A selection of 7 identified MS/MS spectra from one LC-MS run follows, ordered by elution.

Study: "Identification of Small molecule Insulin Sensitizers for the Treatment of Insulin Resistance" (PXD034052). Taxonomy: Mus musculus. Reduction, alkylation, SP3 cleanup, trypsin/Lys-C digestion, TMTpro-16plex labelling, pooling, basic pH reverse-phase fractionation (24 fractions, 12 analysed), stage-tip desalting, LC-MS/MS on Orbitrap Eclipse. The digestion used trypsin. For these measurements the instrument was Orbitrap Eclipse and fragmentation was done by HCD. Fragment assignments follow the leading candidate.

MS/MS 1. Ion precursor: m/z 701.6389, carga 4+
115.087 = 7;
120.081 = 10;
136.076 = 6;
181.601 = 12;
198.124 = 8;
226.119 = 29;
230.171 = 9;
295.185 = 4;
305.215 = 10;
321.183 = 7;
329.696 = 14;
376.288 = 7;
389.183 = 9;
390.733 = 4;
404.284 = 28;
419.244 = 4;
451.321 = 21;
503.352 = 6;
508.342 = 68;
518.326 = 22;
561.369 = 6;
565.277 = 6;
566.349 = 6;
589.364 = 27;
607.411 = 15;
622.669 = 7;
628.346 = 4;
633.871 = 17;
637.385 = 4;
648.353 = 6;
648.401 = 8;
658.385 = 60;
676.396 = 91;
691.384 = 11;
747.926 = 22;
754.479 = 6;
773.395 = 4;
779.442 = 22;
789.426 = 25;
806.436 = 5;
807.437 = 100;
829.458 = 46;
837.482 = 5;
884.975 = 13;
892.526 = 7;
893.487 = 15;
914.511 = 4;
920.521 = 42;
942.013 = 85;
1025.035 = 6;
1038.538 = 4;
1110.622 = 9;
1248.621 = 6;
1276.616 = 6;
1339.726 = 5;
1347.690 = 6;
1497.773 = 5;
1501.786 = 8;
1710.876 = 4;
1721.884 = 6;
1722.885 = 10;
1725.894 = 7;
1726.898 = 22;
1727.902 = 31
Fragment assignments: 451.321 (y1+ +K[+304.2071]); 508.342 (y2+ +G); 607.411 (y3+ +V); 754.479 (y4+ +F); 914.511 (y5+ +C[+57.0215]); 1110.622 (y7+ +PV); 633.871 (y8++ +R); 691.384 (y9++ +D); 747.926 (y10++ +I); 829.458 (y11++ +Y); 893.487 (y12++ +Q); 942.013 (y13++ +P); 628.346 (y13+++); 404.284 (b1+ +[+304.2071]-V); 518.326 (b2+ +N); 589.364 (b3+ +A); 676.396 (b4+ +S); 807.437 (b5+ +M); 920.521 (b6+ +L); 1025.035 (b15++); 884.975 (y12-NH3++); 658.385 (b4-H2O+); 789.426 (b5-H2O+); 376.288 (a1+); 561.369 (a3+); 648.401 (a4+); 779.442 (a5+); 892.526 (a6+); 198.124 (int PQ-CO); 226.119 (int PQ); 389.183 (int PQY); 773.395 (int PQYIDR); 120.081 (imm(F)); 136.076 (imm(Y)); 305.215 (cleaved tag)
Potential peptides:
1. [+304.2071]-VNASMLPQYIDRPVC[+57.0215]FVGK[+304.2071] at M+1 | 99%
PTMs: a TMTpro tag on the N-terminus, carbamidomethylation on C15 and a TMTpro tag on K19
Formula: C114[13C]14H206N28[15N]4O33S2
Source protein: Replication protein A 14 kDa subunit (Rpa3, Q9CQ71)
Species: Mus musculus

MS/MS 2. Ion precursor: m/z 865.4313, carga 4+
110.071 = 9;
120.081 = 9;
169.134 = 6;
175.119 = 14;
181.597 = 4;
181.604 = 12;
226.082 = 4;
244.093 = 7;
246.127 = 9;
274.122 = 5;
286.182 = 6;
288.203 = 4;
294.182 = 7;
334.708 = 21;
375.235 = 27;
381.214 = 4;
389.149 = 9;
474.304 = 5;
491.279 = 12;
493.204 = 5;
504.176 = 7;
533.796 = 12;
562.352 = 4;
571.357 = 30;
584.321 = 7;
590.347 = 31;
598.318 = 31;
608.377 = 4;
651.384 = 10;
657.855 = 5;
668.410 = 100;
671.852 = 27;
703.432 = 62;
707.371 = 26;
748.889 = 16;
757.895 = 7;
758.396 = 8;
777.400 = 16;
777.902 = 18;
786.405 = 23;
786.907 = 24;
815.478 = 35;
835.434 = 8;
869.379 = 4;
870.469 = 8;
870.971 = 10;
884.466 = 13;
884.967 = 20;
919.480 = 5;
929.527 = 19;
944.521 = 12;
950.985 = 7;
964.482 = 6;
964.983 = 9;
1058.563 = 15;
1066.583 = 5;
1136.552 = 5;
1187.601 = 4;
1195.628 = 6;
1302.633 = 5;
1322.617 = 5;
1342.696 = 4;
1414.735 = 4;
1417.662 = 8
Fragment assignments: 175.119 (y1+ +R); 288.203 (y2+ +I); 375.235 (y3+ +S); 474.304 (y4+ +V); 571.357 (y5+ +P); 286.182 (y5++); 668.410 (y6+ +P); 334.708 (y6++); 815.478 (y7+ +F); 944.521 (y8+ +E); 1058.563 (y9+ +N); 1187.601 (y10+ +E); 1302.633 (y11+ +D); 1417.662 (y12+ +D); 491.279 (b2+ +[+304.2071]-GE); 590.347 (b3+ +V); 703.432 (b4+ +I); 929.527 (b6+ +PE); 1066.583 (b7+ +H); 533.796 (b7++); 1195.628 (b8+ +E); 598.318 (b8++); 1342.696 (b9+ +F); 671.852 (b9++); 707.371 (b10++ +A); 757.895 (b11++ +T); 786.405 (b12++ +G); 884.466 (b14++ +PV); 964.482 (b15++ +C[+57.0215]); 651.384 (y6-NH3+); 748.889 (b11-H2O++); 777.400 (b12-H2O++); 562.352 (a3+); 226.082 (int EN-H2O); 244.093 (int EN); 246.127 (int C[+57.0215]L-CO); 274.122 (int C[+57.0215]L); 294.182 (int PPV); 381.214 (int PPVS); 389.149 (int C[+57.0215]LD); 493.204 (int PEHE); 504.176 (int C[+57.0215]LDD); 110.071 (imm(H)); 120.081 (imm(F)); 758.396 (b11++ iso1); 777.902 (b12-H2O++ iso1); 786.907 (b12++ iso1); 884.967 (b14++ iso1); 964.983 (b15++ iso1)
Potential peptides:
1. [+304.2071]-GEVIPEHEFATGPVC[+57.0215]LDDENEFPPVSIR at M+1 | 99%
PTMs: a TMTpro tag on the N-terminus and carbamidomethylation on C15
Formula: C147[13C]7H234N36[15N]2O50S
Source protein: Isoform 2 of WD repeat domain phosphoinositide-interacting protein 1 (Wipi1, Q8R3E3-2)
Species: Mus musculus

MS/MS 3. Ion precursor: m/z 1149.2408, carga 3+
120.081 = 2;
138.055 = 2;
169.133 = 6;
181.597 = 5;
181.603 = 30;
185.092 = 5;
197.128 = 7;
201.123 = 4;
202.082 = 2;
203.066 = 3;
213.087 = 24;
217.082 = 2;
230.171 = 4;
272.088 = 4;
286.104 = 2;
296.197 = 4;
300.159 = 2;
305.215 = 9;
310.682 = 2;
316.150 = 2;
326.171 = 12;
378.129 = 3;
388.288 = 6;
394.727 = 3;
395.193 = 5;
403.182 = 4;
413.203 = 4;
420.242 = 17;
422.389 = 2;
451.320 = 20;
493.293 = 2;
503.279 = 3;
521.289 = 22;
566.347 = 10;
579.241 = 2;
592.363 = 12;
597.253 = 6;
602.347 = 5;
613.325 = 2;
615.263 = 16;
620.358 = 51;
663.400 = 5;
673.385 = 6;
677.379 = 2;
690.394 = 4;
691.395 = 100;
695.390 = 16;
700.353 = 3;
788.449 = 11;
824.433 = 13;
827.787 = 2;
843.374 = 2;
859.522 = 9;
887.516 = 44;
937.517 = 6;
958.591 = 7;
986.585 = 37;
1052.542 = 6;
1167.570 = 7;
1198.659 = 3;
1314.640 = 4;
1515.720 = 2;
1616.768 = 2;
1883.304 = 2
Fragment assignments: 451.320 (y1+ +K[+304.2071]); 566.347 (y2+ +D); 695.390 (y3+ +E); 824.433 (y4+ +E); 937.517 (y5+ +L); 1052.542 (y6+ +D); 1167.570 (y7+ +D); 1314.640 (y8+ +F); 1515.720 (y10+ +SN); 1616.768 (y11+ +T); 420.242 (b1+ +[+304.2071]-D); 521.289 (b2+ +T); 620.358 (b3+ +V); 691.395 (b4+ +A); 788.449 (b5+ +P); 887.516 (b6+ +V); 986.585 (b7+ +V); 1198.659 (b9+ +PD); 677.379 (y3-H2O+); 503.279 (b2-H2O+); 602.347 (b3-H2O+); 673.385 (b4-H2O+); 493.293 (a2+); 592.363 (a3+); 663.400 (a4+); 859.522 (a6+); 958.591 (a7+); 169.133 (int PV-CO); 185.092 (int PD-CO); 197.128 (int PV); 201.123 (int TV); 202.082 (int SN); 203.066 (int SD); 213.087 (int PD); 217.082 (int DT); 296.197 (int PVV); 316.150 (int DLS); 326.171 (int PDL); 378.129 (int FDD); 403.182 (int DLSS); 413.203 (int PDLS); 615.263 (int PDLSSD); 120.081 (imm(F)); 305.215 (cleaved tag)
Potential peptides:
1. [+304.2071]-DTVAPVVPDLSSDIDTSNFDDLEEDK[+304.2071] at M+1 | 99%
PTMs: a TMTpro tag on the N-terminus and a TMTpro tag on K26
Formula: C136[13C]14H236N30[15N]4O57
Source protein: Rho-associated protein kinase 1 (Rock1, P70335)
Species: Mus musculus

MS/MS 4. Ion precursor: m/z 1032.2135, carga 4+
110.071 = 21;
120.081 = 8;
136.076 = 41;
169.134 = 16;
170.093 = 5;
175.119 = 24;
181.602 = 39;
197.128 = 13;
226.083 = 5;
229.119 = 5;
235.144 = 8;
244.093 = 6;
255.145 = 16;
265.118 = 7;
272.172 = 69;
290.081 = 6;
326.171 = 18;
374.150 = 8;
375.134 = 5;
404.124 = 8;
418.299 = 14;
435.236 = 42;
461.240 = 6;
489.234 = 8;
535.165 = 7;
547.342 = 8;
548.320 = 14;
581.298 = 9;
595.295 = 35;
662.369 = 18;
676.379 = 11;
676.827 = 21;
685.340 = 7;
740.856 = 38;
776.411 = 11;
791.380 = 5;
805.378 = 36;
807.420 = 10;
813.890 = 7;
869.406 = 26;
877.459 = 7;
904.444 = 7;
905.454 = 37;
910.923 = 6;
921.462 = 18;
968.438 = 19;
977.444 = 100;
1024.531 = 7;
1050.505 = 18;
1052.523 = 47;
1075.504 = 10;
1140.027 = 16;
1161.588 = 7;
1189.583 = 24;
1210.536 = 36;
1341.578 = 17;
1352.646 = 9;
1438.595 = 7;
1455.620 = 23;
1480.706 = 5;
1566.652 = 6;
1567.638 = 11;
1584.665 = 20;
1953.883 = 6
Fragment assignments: 175.119 (y1+ +R); 272.172 (y2+ +P); 435.236 (y3+ +Y); 548.320 (y4+ +L); 676.379 (y5+ +Q); 807.420 (y6+ +M); 921.462 (y7+ +N); 1050.505 (y8+ +E); 1210.536 (y9+ +C[+57.0215]); 1341.578 (y10+ +M); 1455.620 (y11+ +N); 1584.665 (y12+ +E); 418.299 (b1+ +[+304.2071]-I); 547.342 (b2+ +E); 662.369 (b3+ +D); 776.411 (b4+ +N); 905.454 (b5+ +E); 1052.523 (b6+ +F); 1189.583 (b7+ +H); 595.295 (b7++); 1352.646 (b8+ +Y); 676.827 (b8++); 1480.706 (b9+ +Q); 740.856 (b9++); 805.378 (b10++ +E); 869.406 (b11++ +Q); 1953.883 (b13+ +TD); 977.444 (b13++); 1075.504 (b15++ +PV); 1140.027 (b16++ +E); 255.145 (y2-NH3+); 904.444 (y7-NH3+); 1438.595 (y11-NH3+); 1566.652 (y12-H2O+); 1567.638 (y12-NH3+); 910.923 (b12-H2O++); 968.438 (b13-H2O++); 877.459 (a5+); 1024.531 (a6+); 1161.588 (a7+); 169.134 (int PV-CO); 197.128 (int PV); 226.083 (int NE-H2O); 229.119 (int VE); 244.093 (int NE); 290.081 (int C[+57.0215]E); 326.171 (int PVE); 374.150 (int NMQ); 375.134 (int ENM); 404.124 (int C[+57.0215]EN); 489.234 (int PVEY); 535.165 (int ENMC[+57.0215]); 110.071 (imm(H)); 120.081 (imm(F)); 136.076 (imm(Y))
Potential peptides:
1. [+304.2071]-IEDNEFHYQEQTDPVEYVENMC[+57.0215]ENMQLYPR at M+1 | 99%
PTMs: a TMTpro tag on the N-terminus and carbamidomethylation on C22
Formula: C172[13C]7H263N43[15N]2O61S3
Source protein: Nardilysin (Nrdc, Q8BHG1)
Species: Mus musculus

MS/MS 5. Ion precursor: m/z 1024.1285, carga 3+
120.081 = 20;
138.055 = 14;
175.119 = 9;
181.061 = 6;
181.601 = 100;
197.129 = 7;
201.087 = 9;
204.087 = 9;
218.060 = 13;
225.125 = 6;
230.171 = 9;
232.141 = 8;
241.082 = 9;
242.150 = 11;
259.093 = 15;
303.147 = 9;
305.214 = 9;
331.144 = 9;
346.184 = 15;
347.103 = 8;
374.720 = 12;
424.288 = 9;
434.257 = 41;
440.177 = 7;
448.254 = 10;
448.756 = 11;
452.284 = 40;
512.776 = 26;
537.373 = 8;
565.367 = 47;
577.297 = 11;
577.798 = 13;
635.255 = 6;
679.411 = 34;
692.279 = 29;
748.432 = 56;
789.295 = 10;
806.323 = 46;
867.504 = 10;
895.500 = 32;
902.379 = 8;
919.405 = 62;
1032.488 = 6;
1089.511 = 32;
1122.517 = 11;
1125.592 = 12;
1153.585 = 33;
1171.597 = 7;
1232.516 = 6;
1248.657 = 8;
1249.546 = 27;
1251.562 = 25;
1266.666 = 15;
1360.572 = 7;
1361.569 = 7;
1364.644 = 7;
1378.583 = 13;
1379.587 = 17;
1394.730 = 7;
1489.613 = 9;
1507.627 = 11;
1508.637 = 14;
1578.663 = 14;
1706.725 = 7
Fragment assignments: 175.119 (y1+ +R); 232.141 (y2+ +G); 346.184 (y3+ +N); 635.255 (y5+ +C[+57.0215]E); 692.279 (y6+ +G); 806.323 (y7+ +N); 919.405 (y8+ +L); 1032.488 (y9+ +I); 1089.511 (y10+ +G); 1249.546 (y11+ +C[+57.0215]); 1378.583 (y12+ +E); 1507.627 (y13+ +E); 1578.663 (y14+ +A); 1706.725 (y15+ +Q); 452.284 (b1+ +[+304.2071]-F); 565.367 (b2+ +L); 679.411 (b3+ +N); 1122.517 (b6+ +S[+79.9663]FE); 1251.562 (b7+ +E); 1364.644 (b8+ +L); 789.295 (y7-NH3+); 902.379 (y8-NH3+); 1232.516 (y11-NH3+); 1360.572 (y12-H2O+); 1361.569 (y12-NH3+); 1489.613 (y13-H2O+); 748.432 (b4-H3PO4+); 895.500 (b5-H3PO4+); 1153.585 (b7-H3PO4+); 1266.666 (b8-H3PO4+); 1394.730 (b9-H3PO4+); 424.288 (a1+); 537.373 (a2+); 201.087 (int AE); 218.060 (int C[+57.0215]G); 241.082 (int EE-H2O); 242.150 (int LQ); 259.093 (int EE); 331.144 (int C[+57.0215]GI); 347.103 (int EC[+57.0215]G); 120.081 (imm(F)); 305.214 (cleaved tag); 1379.587 (y12+ iso1); 1508.637 (y13+ iso1)
Potential peptides:
1. [+304.2071]-FLNS[+79.9663]FEELQAEEC[+57.0215]GILNGC[+57.0215]ENGR | 99%
PTMs: a TMTpro tag on the N-terminus, phosphorylation on S4, carbamidomethylation on C13 and carbamidomethylation on C19
Formula: C120[13C]7H198N33[15N]2O47PS2
Source protein: Latent-transforming growth factor beta-binding protein 1 (Ltbp1, Q8CG19)
Species: Mus musculus

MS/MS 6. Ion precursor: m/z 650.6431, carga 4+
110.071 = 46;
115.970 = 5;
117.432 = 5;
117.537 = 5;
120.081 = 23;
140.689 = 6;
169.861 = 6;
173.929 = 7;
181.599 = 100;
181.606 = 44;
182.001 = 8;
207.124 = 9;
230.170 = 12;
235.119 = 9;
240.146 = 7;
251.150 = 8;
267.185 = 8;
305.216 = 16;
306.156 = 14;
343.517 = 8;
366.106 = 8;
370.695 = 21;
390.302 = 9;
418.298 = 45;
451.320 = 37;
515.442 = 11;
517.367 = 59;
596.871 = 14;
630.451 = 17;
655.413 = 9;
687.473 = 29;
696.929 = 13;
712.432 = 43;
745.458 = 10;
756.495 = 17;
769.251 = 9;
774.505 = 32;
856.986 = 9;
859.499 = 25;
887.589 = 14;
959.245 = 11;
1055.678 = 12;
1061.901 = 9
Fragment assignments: 451.320 (y1+ +K[+304.2071]); 655.413 (y3+ +GF); 712.432 (y4+ +G); 859.499 (y5+ +F); 418.298 (b1+ +[+304.2071]-L); 517.367 (b2+ +V); 630.451 (b3+ +I); 687.473 (b4+ +G); 774.505 (b5+ +S); 887.589 (b6+ +L); 1055.678 (b8+ +PA); 596.871 (b9++ +H); 696.929 (b11++ +LS); 745.458 (b12++ +P); 756.495 (b5-H2O+); 390.302 (a1+); 207.124 (int PH-CO); 235.119 (int PH); 251.150 (int HL); 306.156 (int PAH); 110.071 (imm(H)); 120.081 (imm(F)); 305.216 (cleaved tag)
Potential peptides:
1. [+304.2071]-LVIGSLPAHLSPHLFGGFK[+304.2071] at M+1 | 99%
PTMs: a TMTpro tag on the N-terminus and a TMTpro tag on K19
Formula: C112[13C]14H198N26[15N]4O28
Source protein: E3 ubiquitin-protein ligase ZNRF2 (Znrf2, Q71FD5)
Species: Mus musculus

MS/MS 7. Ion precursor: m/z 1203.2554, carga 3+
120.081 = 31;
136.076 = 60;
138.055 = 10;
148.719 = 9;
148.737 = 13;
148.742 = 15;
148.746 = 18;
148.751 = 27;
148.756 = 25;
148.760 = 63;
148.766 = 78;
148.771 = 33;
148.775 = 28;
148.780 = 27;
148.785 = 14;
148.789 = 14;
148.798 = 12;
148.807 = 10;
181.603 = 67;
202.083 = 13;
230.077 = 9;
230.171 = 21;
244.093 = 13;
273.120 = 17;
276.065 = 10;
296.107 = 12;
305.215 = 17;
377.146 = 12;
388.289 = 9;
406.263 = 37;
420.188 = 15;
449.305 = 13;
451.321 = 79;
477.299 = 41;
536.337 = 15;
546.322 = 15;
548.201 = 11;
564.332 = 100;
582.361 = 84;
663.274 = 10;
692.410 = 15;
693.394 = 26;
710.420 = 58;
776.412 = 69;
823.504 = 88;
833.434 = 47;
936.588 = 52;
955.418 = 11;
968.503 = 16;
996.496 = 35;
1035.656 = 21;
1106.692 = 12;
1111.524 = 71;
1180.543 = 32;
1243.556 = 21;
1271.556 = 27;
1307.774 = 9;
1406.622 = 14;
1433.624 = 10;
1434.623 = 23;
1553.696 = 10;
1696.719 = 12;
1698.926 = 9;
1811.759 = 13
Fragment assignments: 451.321 (y1+ +K[+304.2071]); 582.361 (y2+ +M); 710.420 (y3+ +Q); 823.504 (y4+ +L); 936.588 (y5+ +I); 1035.656 (y6+ +V); 1106.692 (y7+ +A); 1307.774 (y9+ +SN); 406.263 (b1+ +[+304.2071]-T); 477.299 (b2+ +A); 564.332 (b3+ +S); 776.412 (b5+ +PD); 833.434 (b6+ +G); 996.496 (b7+ +Y); 1111.524 (b8+ +D); 1271.556 (b9+ +C[+57.0215]); 1434.623 (b10+ +Y); 1696.719 (b12+ +FD); 692.410 (y3-H2O+); 693.394 (y3-NH3+); 546.322 (b3-H2O+); 449.305 (a2+); 536.337 (a3+); 968.503 (a7+); 1243.556 (a9+); 1406.622 (a10+); 202.083 (int SN); 230.077 (int DN); 244.093 (int GGE); 273.120 (int SNA); 276.065 (int DC[+57.0215]); 377.146 (int FDN); 420.188 (int FSNA); 548.201 (int PDGYD); 120.081 (imm(F)); 136.076 (imm(Y)); 305.215 (cleaved tag)
Potential peptides:
1. [+304.2071]-TASPDGYDC[+57.0215]YFDNVGGEFSNAVILQMK[+304.2071] at M+1 | 98%
PTMs: a TMTpro tag on the N-terminus, carbamidomethylation on C9 and a TMTpro tag on K27
Formula: C147[13C]14H242N34[15N]4O51S2
Source protein: Prostaglandin reductase 1 (Ptgr1, Q91YR9)
Species: Mus musculus